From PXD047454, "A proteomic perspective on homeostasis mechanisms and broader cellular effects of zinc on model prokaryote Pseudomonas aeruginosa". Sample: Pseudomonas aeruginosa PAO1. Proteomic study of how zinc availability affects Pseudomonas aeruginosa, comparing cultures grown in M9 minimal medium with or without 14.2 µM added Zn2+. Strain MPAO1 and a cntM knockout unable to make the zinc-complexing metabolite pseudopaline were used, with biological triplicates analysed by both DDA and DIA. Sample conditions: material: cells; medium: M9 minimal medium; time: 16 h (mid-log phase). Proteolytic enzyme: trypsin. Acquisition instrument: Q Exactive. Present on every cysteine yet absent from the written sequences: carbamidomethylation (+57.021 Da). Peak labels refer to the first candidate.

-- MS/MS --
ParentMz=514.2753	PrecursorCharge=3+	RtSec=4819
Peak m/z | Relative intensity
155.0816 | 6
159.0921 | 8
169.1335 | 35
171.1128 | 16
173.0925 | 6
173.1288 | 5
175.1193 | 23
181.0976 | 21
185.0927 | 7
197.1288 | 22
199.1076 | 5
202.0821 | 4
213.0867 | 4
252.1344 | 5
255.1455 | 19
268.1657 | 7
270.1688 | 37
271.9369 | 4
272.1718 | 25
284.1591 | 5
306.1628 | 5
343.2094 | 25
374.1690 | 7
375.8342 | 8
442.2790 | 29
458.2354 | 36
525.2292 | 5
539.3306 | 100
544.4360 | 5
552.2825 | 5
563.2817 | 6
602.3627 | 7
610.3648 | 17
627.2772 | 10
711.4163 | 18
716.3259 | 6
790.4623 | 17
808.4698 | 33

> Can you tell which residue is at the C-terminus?
Arginine, i.e. R.

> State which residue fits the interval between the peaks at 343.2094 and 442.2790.
Between the peaks lies a gap of 99.0696, matching valine (V), for which the residue mass is 99.0684.

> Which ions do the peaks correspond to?
175.1193 is y(1); 272.1718 is y(2); 343.2094 is y(3); 442.2790 is y(4); 539.3306 is y(5); 270.1688 is y(5)++; 610.3648 is y(6); 711.4163 is y(7); 808.4698 is y(8); 173.0925 is b(2); 374.1690 is b(4); 255.1455 is y(2)-NH3; 790.4623 is y(8)-H2O; 155.0816 is b(2)-H2O; 552.2825 is b(6)-H2O; 716.3259 is b(7)-NH3; 169.1335 is int. PV-CO; 171.1128 is int. VA; 181.0976 is int. PT-H2O; 185.0927 is int. SP; 197.1288 is int. PV; 199.1076 is int. PT; 202.0821 is int. NS; 268.1657 is int. APV; 284.1591 is int. SPV

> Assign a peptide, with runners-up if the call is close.
ATNSPVYPTAPVAPR [99%]

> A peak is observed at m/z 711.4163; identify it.
What appears at m/z 711.4163 is y(7), namely the last 7 residues (TAPVAPR), charge 1+.